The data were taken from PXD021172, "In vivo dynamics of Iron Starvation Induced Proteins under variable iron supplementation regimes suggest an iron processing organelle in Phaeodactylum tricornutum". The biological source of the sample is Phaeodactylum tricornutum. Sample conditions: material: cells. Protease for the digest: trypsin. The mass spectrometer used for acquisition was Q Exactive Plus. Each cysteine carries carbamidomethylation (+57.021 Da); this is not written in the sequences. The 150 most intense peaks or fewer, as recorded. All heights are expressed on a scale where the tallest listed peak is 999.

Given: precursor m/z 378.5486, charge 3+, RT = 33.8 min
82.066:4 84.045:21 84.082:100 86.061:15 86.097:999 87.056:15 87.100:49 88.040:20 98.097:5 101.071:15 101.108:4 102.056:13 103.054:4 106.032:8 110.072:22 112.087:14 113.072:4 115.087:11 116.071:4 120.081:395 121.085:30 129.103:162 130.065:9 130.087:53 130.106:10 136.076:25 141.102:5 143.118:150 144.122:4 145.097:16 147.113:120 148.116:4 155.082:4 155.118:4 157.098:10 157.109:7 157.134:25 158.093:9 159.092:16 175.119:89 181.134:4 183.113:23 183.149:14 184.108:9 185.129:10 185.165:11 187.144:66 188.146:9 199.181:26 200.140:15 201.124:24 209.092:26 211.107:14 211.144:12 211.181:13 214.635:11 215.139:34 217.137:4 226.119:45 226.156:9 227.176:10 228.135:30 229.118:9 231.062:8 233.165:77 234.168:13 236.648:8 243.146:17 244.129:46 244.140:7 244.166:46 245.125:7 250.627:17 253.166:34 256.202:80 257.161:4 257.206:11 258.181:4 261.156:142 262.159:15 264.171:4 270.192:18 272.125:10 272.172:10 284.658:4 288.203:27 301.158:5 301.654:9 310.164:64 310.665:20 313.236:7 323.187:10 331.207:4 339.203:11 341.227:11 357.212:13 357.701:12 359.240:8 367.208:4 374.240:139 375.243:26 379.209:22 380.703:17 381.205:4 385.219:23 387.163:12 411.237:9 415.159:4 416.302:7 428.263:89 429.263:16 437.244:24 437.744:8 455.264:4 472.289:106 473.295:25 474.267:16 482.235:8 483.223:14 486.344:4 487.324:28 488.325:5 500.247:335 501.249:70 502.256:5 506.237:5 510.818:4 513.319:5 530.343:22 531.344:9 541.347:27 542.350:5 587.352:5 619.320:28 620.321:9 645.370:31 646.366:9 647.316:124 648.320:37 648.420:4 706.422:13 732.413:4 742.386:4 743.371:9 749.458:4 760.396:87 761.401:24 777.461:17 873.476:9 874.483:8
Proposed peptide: LRDDFILNK (confidence 99%)
Matched intensity: 67%
Organism: Phaeodactylum tricornutum
Measured neutral mass: 1132.624 Da
Stretches of unproven order: L1-R2
Fragment ions:
147.113 y1 +K
261.156 y2 +N
374.240 y3 +L
487.324 y4 +I
244.166 y4²⁺
270.192 b2 +LR
385.219 b3 +D
500.247 b4 +D
250.627 b4²⁺
647.316 b5 +F
760.396 b6 +I
380.703 b6²⁺
873.476 b7 +L
437.244 b7²⁺
129.103 y1-H2O
130.087 y1-NH3
243.146 y2-H2O
244.129 y2-NH3
357.212 y3-NH3
253.166 b2-NH3
367.208 b3-H2O
184.108 b3-H2O²⁺
482.235 b4-H2O
483.223 b4-NH3
742.386 b6-H2O
743.371 b6-NH3
619.320 a5
199.181 int IL-CO
200.140 int LN-CO
227.176 int IL
228.135 int LN
231.062 int DD
387.163 int RDD
84.082 imm. K-NH3
86.097 imm. L/I
87.056 imm. N
88.040 imm. D
101.108 imm. K
112.087 imm. R-NH3
120.081 imm. F
87.100 imm. L/I+i
121.085 imm. F+i
130.106 y1-H2O+i
148.116 y1+i
262.159 y2+i
375.243 y3+i
381.205 b6²⁺+i
437.744 b7²⁺+i
488.325 y4+i
501.249 b4+i
502.256 b4+2i
620.321 a5+i
648.320 b5+i
761.401 b6+i
874.483 b7+i